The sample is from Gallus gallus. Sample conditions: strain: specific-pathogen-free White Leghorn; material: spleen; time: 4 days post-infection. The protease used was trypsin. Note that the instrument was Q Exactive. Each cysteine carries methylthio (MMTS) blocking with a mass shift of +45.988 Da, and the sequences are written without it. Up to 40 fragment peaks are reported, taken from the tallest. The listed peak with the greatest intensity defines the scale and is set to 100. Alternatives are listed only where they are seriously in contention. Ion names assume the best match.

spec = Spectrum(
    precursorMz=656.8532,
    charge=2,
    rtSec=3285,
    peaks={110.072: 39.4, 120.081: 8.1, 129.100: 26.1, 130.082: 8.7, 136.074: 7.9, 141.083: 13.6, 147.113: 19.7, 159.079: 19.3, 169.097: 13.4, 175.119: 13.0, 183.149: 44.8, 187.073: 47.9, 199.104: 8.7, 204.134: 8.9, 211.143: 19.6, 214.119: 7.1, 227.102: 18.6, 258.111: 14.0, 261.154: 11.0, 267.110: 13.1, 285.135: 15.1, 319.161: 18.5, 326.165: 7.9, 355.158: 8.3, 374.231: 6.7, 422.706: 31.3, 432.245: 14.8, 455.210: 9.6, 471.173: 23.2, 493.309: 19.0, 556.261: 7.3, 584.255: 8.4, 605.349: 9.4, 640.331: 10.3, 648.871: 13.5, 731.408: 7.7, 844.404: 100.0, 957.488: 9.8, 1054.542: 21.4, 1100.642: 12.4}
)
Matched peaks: 147.113 y_1 +K, 204.134 y_2 +G, 731.408 y_7, 110.072 imm. H, 120.081 imm. F
Shortlist: {"PTFHVVQQATGK": "fair, 65%"}
Neutral mass: 1311.692 Da